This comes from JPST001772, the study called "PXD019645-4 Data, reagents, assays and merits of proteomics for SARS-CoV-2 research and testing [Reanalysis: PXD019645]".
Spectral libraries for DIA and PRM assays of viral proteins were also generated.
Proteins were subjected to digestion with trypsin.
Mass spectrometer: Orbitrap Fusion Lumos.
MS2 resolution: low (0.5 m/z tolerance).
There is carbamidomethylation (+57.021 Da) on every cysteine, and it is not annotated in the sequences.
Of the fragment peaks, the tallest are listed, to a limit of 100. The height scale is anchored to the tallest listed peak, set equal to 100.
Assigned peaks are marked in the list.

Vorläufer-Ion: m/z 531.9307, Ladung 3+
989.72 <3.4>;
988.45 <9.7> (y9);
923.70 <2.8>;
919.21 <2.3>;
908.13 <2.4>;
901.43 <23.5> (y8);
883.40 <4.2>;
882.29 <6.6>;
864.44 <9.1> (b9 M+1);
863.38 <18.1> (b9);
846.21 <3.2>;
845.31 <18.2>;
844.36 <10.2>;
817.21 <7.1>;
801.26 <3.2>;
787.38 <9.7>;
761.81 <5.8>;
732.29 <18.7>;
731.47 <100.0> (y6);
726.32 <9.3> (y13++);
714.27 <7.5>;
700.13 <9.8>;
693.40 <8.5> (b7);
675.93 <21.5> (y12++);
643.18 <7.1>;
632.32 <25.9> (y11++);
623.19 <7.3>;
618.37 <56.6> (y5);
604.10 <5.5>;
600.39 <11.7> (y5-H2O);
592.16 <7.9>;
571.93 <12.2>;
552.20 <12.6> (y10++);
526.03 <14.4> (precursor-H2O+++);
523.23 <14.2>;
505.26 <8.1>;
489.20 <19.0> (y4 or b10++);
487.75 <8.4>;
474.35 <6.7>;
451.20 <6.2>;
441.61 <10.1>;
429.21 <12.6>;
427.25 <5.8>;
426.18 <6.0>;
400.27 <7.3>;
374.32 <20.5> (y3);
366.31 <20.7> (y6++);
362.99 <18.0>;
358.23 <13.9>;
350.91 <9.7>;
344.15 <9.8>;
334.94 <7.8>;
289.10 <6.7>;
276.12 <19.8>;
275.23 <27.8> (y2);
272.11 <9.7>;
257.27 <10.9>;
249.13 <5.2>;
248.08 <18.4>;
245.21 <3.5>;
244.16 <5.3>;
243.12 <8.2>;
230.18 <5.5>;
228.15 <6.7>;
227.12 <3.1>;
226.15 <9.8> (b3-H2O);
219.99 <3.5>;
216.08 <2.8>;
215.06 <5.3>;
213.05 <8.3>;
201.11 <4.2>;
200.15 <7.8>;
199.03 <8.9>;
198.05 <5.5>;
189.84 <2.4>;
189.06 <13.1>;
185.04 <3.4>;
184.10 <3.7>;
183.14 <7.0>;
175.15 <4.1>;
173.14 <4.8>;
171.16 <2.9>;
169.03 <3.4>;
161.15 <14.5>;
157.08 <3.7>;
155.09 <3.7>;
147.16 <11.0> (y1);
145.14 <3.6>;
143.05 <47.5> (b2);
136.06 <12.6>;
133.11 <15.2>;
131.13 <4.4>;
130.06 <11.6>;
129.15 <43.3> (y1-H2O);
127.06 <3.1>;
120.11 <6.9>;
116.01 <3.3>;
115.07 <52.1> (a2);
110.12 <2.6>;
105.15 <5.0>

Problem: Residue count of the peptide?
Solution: Residues: 15.

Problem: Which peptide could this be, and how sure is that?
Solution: AATSCDSGIIEDVKK (99%)

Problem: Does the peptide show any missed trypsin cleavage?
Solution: Yes, 1; the enzyme did not cut after K14.

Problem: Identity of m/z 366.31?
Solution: The annotation at m/z 366.31 is y6++, which stands for the last 6 residues (IEDVKK), charge 2+.

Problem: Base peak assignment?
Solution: The ion at m/z 731.47 is y6, corresponding to the last 6 residues (IEDVKK), charge 1+.

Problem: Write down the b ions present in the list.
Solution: b2, b7 and b9.